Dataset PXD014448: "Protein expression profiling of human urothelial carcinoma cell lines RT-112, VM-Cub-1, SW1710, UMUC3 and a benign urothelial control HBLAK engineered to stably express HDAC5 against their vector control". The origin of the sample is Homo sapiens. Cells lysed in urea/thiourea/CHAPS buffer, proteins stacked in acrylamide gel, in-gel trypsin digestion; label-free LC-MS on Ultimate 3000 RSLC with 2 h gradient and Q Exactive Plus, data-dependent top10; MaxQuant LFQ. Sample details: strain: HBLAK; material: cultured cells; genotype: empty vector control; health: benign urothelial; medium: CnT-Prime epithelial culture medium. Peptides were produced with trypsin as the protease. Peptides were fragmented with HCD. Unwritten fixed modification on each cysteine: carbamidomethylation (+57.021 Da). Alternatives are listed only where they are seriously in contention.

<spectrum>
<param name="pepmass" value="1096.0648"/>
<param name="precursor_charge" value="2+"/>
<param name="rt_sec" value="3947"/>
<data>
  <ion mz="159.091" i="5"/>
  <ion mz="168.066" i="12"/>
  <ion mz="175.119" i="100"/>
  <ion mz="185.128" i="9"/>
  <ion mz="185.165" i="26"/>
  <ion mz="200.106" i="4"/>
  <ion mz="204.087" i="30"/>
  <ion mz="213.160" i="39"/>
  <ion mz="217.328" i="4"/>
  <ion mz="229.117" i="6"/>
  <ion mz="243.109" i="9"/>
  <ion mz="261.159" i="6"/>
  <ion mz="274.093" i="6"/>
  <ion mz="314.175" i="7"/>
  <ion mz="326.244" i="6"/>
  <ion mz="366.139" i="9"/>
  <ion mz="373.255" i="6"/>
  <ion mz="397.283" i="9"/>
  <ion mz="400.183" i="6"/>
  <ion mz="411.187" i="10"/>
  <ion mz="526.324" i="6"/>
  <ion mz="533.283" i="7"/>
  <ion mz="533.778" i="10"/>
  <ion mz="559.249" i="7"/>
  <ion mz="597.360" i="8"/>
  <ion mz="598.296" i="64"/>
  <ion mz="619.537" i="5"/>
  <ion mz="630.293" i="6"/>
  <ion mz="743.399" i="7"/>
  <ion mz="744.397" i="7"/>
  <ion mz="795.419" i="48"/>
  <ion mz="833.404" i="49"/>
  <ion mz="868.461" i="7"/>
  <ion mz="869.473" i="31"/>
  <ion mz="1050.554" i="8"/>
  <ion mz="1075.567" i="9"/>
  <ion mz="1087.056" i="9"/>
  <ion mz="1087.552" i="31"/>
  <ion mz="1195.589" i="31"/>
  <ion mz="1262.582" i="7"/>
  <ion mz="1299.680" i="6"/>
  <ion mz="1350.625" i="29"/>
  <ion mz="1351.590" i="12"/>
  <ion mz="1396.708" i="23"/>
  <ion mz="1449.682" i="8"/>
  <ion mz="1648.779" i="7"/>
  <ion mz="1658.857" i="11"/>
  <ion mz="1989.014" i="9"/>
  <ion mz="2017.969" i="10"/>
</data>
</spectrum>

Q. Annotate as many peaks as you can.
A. 175.119 (y1), 185.128 (int. LA), 185.165 (a2), 213.160 (b2), 326.244 (b3), 373.255 (y3), 397.283 (b4), 400.183 (int. AEAQ), 526.324 (b5), 533.283 (y4), 597.360 (b6), 598.296 (y9^2), 795.419 (y6), 833.404 (y14^2), 1087.056 (precursor-18^2), 1087.552 (precursor-17^2), 1195.589 (y9), 1396.708 (b13), 1449.682 (y12-17), 1648.779 (y14-17)

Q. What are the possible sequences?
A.
* LVLAEAQVGDERDYVCVVR (0.99)

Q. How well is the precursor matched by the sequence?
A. Computed m/z 1096.0624, giving +2.2 ppm error.